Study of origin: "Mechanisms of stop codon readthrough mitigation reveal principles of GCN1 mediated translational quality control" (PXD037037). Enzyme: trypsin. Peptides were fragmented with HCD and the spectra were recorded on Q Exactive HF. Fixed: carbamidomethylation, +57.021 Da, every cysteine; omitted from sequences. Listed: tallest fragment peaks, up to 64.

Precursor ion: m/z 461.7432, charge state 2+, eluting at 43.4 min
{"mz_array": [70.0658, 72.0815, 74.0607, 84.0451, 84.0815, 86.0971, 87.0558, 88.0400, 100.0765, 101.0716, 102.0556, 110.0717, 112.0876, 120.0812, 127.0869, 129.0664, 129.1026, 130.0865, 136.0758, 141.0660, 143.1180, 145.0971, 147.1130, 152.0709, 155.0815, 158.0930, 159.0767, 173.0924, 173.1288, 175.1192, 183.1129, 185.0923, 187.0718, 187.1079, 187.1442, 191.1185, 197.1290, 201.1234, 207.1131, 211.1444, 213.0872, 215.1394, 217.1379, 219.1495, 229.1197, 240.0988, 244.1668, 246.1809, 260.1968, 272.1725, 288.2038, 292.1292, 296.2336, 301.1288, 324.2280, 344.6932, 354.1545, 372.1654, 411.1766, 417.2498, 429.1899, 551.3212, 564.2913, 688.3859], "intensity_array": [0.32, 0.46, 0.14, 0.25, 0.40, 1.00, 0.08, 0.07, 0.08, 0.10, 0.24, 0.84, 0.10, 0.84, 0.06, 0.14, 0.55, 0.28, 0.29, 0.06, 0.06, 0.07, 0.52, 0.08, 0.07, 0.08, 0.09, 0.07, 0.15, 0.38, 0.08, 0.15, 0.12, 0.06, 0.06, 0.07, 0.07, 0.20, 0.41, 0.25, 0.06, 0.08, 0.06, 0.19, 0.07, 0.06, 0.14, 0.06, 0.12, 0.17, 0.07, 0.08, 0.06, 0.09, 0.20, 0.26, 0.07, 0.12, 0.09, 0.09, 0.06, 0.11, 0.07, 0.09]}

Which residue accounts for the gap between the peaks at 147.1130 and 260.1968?
With a residue mass of 113.0841, leucine or isoleucine (L/I) matches the gap of 113.0838.

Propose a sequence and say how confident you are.
1. SFHYQLK (confidence 0.95)

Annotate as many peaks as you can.
imm(Q-NH3): 84.0451
imm(K-NH3): 84.0815
imm(L/I): 86.0971
imm(Q): 101.0716
imm(H): 110.0717
imm(F): 120.0812
y1-H2O: 129.1026
y1-NH3: 130.0865
imm(Y): 136.0758
y1: 147.1130
a2: 207.1131
y2: 260.1968
int YQ: 292.1292
int HY: 301.1288
y5^2: 344.6932
b3-H2O: 354.1545
b3: 372.1654
int HYQ: 429.1899
y4: 551.3212
y5: 688.3859

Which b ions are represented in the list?
b3.

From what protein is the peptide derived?
Eukaryotic translation initiation factor 3 subunit C (eif-3.C, O02328, Caenorhabditis elegans), residues 670 to 676.

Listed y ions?
y1, y2, y4 and y5.